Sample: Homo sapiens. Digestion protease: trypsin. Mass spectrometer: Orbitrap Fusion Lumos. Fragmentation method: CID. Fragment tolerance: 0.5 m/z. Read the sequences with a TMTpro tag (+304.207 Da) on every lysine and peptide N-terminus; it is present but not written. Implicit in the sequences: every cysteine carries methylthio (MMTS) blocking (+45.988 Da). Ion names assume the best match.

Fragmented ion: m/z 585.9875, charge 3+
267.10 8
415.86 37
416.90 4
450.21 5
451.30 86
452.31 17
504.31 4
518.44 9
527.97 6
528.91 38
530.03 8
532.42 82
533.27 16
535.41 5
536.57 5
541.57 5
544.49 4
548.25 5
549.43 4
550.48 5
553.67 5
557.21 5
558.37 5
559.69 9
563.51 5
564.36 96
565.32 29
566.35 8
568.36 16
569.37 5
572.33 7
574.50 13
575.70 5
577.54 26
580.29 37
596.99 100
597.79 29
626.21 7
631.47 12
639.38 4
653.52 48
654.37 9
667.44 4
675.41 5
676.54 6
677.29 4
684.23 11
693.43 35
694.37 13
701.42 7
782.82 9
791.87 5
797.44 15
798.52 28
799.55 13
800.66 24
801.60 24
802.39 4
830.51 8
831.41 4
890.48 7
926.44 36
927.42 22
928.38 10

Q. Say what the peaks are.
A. 596.99 = b7²⁺, 564.36 = y2, 451.30 = y1, 532.42 = b6²⁺, 653.52 = b8²⁺, 415.86 = y4²⁺, 580.29 = precursor-H2O³⁺, 926.44 = b5, 693.43 = y3, 565.32 = y2 13C, 927.42 = b5 13C, 452.31 = y1 13C, 797.44 = b4, 694.37 = y3 13C, 684.23 = b3, 830.51 = y4, 675.41 = y3-H2O, 535.41 = b2, 831.41 = y4 13C

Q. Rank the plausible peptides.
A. VMCIEHEIK, probability 99%

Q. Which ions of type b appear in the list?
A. b2, b3, b4, b5, b6, b7 and b8.

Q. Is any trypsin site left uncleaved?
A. No.

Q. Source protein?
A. Signal transducer and activator of transcription 1-alpha/beta (STAT1, P42224), residues 153 to 161.

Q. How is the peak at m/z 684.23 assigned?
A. The identity of the m/z 684.23 peak is b3: the first 3 residues (VMC), charge 1+.